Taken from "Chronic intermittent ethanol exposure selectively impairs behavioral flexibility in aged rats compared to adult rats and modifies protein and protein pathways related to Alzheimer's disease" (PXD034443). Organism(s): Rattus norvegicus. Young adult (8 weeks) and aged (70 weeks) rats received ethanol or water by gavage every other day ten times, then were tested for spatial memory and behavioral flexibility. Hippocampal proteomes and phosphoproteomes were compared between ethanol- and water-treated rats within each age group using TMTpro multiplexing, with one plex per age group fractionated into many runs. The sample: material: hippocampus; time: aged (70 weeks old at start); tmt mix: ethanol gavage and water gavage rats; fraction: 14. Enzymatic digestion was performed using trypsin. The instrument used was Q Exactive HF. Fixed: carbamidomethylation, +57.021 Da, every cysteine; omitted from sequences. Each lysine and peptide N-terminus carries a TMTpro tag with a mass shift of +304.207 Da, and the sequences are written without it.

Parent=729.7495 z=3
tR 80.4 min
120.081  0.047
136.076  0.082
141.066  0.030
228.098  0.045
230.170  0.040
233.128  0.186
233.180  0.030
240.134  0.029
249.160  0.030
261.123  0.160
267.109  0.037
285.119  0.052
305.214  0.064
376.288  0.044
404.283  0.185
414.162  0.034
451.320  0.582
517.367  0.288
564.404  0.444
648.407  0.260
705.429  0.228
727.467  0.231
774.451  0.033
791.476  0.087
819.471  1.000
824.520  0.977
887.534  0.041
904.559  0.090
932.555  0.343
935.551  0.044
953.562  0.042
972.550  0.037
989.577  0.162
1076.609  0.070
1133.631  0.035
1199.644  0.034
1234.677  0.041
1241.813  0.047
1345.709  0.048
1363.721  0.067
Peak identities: 451.320 is y1+ +K; 564.404 is y2+ +I; 727.467 is y3+ +Y; 824.520 is y4+ +P; 953.562 is y5+ +E; 404.283 is b1+ +V; 517.367 is b2+ +L; 648.407 is b3+ +M; 705.429 is b4+ +G; 819.471 is b5+ +N; 932.555 is b6+ +I; 989.577 is b7+ +G; 1076.609 is b8+ +S; 1133.631 is b9+ +G; 1234.677 is b10+ +T; 1363.721 is b11+ +E; 935.551 is y5-H2O+; 972.550 is b7-NH3+; 1345.709 is b11-H2O+; 376.288 is a1+; 791.476 is a5+; 904.559 is a6+; 233.128 is internal PY-CO; 261.123 is internal PY; 136.076 is Y immonium; 305.214 is cleaved tag
Likeliest peptide: VLMGNIGSGTEPYIK, very high, 99%
Modified residues: only the fixed ones | Calculated mass: 2186.2266 Da | Precursor mass error: +0.0 ppm | Intensity explained: 92% | Species: Rattus norvegicus | Observed mass: 2186.227 Da